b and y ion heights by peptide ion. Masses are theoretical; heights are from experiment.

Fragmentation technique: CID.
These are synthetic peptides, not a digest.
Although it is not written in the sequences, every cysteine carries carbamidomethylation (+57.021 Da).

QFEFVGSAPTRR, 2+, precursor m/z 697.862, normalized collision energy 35
276.1343	12	b2
405.1768	12	b3
495.7776	100	y9^2+
529.3205	18	y4
552.2453	18	b4
560.2989	24	y10^2+
600.3576	12	y5
610.8066	12	b11^2+
633.8331	29	y11^2+
651.3137	12	b5
687.3896	18	y6
744.4111	18	y7
843.4796	6	y8
990.5479	6	y9
1220.6058	29	b11
1266.6589	6	y11

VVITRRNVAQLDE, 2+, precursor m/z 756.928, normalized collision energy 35
505.3169	1	b9^2+
569.3770	5	b5
625.8882	4	b11^2+
674.3356	4	y6
683.4017	100	b12^2+
725.4781	3	b6
944.4796	2	y8

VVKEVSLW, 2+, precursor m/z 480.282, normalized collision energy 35
199.1441	24	b2
205.0972	55	y1
318.1812	11	y2
327.2391	2	b3
378.2367	4	b7^2+
381.2133	1	y6^2+
405.2133	20	y3
456.2816	3	b4
504.2816	2	y4
555.3501	35	b5
633.3243	5	y5
642.3821	10	b6
755.4662	84	b7
761.4192	100	y6
860.4876	5	y7

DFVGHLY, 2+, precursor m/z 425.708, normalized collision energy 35
182.0812	3	y1
263.1026	55	b2
295.1652	3	y2
362.1711	22	b3
368.1949	2	y6^2+
489.2456	56	y4
556.2514	1	b5
588.3140	100	y5
669.3355	3	b6

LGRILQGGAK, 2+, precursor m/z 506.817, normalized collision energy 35
147.1128	7	y1
218.1499	8	y2
275.1714	10	y3
327.2139	19	b3
332.1928	34	y4
341.2239	3	b6^2+
398.2454	2	b8^2+
421.7640	5	y8^2+
433.7640	3	b9^2+
440.2980	11	b4
450.2747	20	y9^2+
460.2514	13	y5
553.3820	29	b5
573.3355	18	y6
681.4406	44	b6
686.4196	24	y7
738.4621	16	b7
795.4835	32	b8
866.5207	100	b9
899.5421	2	y9

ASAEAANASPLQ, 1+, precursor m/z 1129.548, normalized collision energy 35
357.2133	11	y3
444.2453	23	y4
501.2303	4	b6
515.2824	2	y5
615.2733	9	b7
629.3253	15	y6
686.3104	23	b8
700.3624	13	y7
771.3995	8	y8
773.3424	100	b9
870.3952	4	b10
900.4421	6	y9
971.4792	8	y10
983.4792	62	b11

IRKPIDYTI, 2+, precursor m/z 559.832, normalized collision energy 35
233.1496	21	y2
270.1924	8	b2
362.2292	9	b6^2+
396.2129	10	y3
398.2874	14	b3
425.2395	1	y7^2+
443.7609	42	b7^2+
494.2847	100	b8^2+
495.3402	7	b4
503.2900	79	y8^2+
511.2399	6	y4
608.4243	30	b5
721.3767	9	y6
723.4512	49	b6
849.4716	7	y7
886.5145	36	b7
987.5622	6	b8
1005.5728	4	y8

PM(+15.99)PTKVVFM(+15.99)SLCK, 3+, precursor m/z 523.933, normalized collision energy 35
245.0954	14	b2
307.1435	2	y2
327.6511	2	y5^2+
335.6833	3	b6^2+
385.2175	4	b7^2+
401.1853	2	y6^2+
443.1959	2	b4
450.7195	2	y7^2+
458.7517	7	b8^2+
500.2537	6	y8^2+
507.2596	5	y4
564.3012	2	y9^2+
571.2908	2	b5
614.8251	1	y10^2+
632.3275	2	b11^2+
654.2949	8	y5
663.3514	100	y11^2+
670.3593	2	b6
712.3428	1	b12^2+
736.8691	7	y12^2+
801.3633	7	y6
900.4318	6	y7
916.4961	1	b8
999.5002	2	y8

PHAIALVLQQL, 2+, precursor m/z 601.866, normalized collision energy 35
235.1190	10	b2
260.1605	25	y2
306.1561	5	b3
351.7185	2	b7^2+
388.2191	16	y3
408.2605	6	b8^2+
419.2401	15	b4
472.2898	12	b9^2+
490.2773	40	b5
501.3031	45	y4
536.3191	77	b10^2+
553.3400	1	y10^2+
702.4297	100	b7
713.4556	8	y6
784.4927	11	y7
815.5138	48	b8
897.5768	2	y8
943.5724	47	b9
1071.6310	2	b10

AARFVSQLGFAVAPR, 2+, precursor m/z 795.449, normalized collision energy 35
272.1717	12	y2
299.1826	15	b3
343.2088	13	y3
437.2507	2	b8^2+
442.2773	9	y4
446.2510	7	b4
465.7614	3	b9^2+
479.7771	2	y9^2+
513.3143	16	y5
523.2931	2	y10^2+
539.2957	8	b10^2+
545.3195	9	b5
574.8142	12	b11^2+
624.3484	2	b12^2+
632.3515	6	b6
646.3615	3	y12^2+
659.8669	3	b13^2+
660.3828	15	y6
708.3933	3	b14^2+
717.4042	65	y7
724.4120	18	y13^2+
759.9306	10	y14^2+
760.4100	23	b7
830.4883	38	y8
873.4941	12	b8
930.5156	18	b9
958.5469	24	y9
1045.5789	100	y10
1077.5840	15	b10
1144.6473	50	y11
1148.6211	25	b11
1247.6896	36	b12
1291.7157	79	y12
1318.7267	64	b13
1415.7794	11	b14

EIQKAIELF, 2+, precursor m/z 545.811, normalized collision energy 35
166.0863	37	y1
243.1339	19	b2
279.1703	47	y2
371.1925	4	b3
406.7292	8	b7^2+
408.2129	100	y3
424.7475	5	y7^2+
463.2713	51	b8^2+
481.2895	6	y8^2+
499.2875	3	b4
521.2970	11	y4
570.3246	5	b5
592.3341	6	y5
683.4086	54	b6
720.4291	18	y6
812.4512	39	b7
848.4876	19	y7
925.5353	44	b8

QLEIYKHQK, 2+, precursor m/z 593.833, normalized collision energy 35
412.2303	100	y3
520.7798	33	b8^2+
529.8033	33	y8^2+
540.3253	33	y4
703.3886	100	y5
816.4727	67	y6
945.5153	67	y7

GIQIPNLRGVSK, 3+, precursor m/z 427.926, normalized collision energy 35
171.1128	14	b2
299.1714	11	b3
412.2554	4	b4
435.7614	13	y8^2+
492.3035	30	y9^2+
556.3328	100	y10^2+

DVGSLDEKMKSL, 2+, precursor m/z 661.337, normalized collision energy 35
215.1026	10	b2
219.1339	9	y2
272.1241	5	b3
347.2289	10	y3
359.1561	9	b4
368.2071	1	y6^2+
425.7206	6	y7^2+
472.2402	6	b5
478.2694	10	y4
482.2626	5	y8^2+
525.7786	13	y9^2+
552.2737	12	b10^2+
554.2894	100	y10^2+
587.2672	32	b6
595.7897	78	b11^2+
603.8235	68	y11^2+
606.3643	16	y5
716.3098	8	b7
735.4069	27	y6
844.4047	7	b8
850.4339	41	y7
963.5179	21	y8
975.4452	37	b9
1050.5499	6	y9
1103.5402	28	b10
1107.5714	26	y10